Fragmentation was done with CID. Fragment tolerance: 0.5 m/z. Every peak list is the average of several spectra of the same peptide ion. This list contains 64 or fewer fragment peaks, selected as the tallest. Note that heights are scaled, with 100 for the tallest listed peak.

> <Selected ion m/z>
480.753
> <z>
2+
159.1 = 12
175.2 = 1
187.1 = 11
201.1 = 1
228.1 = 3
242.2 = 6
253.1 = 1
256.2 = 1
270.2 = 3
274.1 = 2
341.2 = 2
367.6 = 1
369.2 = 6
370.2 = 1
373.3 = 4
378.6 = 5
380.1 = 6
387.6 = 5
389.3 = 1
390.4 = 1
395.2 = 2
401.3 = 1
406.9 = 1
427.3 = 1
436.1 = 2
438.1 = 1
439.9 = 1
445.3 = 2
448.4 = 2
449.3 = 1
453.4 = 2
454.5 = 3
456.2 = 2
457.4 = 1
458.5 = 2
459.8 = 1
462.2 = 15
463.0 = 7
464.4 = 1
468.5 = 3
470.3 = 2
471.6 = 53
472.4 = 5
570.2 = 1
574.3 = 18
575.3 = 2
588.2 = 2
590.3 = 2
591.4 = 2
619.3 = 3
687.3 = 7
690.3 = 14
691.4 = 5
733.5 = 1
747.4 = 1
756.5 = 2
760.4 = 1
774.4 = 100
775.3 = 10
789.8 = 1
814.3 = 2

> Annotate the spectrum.
  373.3 y3 +PEK
  574.3 y5 +SN
  687.3 y6 +I
  774.4 y7 +S
  187.1 b2 +SV
  470.3 y4-17
  369.2 b4-18
  456.2 b5-18
  159.1 a2
  471.6 prec-18^2
  370.2 b4-18 M+1
  575.3 y5 M+1
  775.3 y7 M+1

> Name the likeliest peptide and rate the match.
1) SVSISNPEK - 99%

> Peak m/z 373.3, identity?
The annotation at m/z 373.3 is y3, which stands for the last 3 residues (PEK), charge 1+.

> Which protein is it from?
Probable mannosyl-oligosaccharide glucosidase (SPAC6G10.09, O14255), residues 515 to 523.

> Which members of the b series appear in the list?
b2.

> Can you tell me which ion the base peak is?
m/z: 774.4 | Ion: y7 | Description: the last 7 residues (SISNPEK), charge 1+